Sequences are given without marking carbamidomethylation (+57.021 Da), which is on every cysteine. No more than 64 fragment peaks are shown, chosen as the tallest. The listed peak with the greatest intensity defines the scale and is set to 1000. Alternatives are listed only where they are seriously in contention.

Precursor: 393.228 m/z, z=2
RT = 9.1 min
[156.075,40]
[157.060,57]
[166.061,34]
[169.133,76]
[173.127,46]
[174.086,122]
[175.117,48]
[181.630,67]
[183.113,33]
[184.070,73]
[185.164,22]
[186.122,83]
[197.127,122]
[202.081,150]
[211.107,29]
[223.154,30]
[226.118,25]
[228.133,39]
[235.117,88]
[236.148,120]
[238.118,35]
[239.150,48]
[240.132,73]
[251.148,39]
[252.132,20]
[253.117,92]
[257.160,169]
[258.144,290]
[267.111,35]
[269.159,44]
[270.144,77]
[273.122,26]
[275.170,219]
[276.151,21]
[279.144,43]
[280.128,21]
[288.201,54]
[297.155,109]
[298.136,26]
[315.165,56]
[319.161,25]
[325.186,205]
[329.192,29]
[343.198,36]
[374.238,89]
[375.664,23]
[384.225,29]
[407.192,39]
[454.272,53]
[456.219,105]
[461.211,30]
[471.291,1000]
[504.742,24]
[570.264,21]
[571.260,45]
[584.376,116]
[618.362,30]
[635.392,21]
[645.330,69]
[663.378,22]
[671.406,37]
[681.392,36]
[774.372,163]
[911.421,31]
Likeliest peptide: NSIPVQK
Estimated confidence: very high
Other candidates: nothing close
PTMs: none
Protein: Regulator of V-ATPase in vacuolar membrane protein 1 (RAV1, P47104)
Position in protein: 1201-1207
Precursor neutral mass: 784.441 Da
Order not fixed by the main ion series: Q6-K7
Annotation:
y2: 275.17
y3: 374.24
y4: 471.29
y4++: 236.15
y5: 584.38
y6: 671.41
b2: 202.08
b3: 315.17
y2-H2O: 257.16
y2-NH3: 258.14
b2-H2O: 184.07
b3-H2O: 297.16
b3-NH3: 298.14
a2: 174.09
precursor-H2O++: 384.23
int PV-CO: 169.13
int PV: 197.13
int VQ: 228.13
int PVQ: 325.19

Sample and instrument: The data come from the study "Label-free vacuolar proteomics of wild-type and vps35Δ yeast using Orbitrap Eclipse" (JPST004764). Organism(s): Saccharomyces cerevisiae. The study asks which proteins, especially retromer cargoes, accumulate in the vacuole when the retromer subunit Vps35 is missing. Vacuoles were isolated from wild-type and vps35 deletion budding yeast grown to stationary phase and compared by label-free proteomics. Sample conditions: strain: BY4741; material: isolated vacuoles; genotype: vps35 deletion; time: stationary phase. Digestion: trypsin. For these measurements the instrument was Orbitrap Eclipse and fragmentation was done by HCD.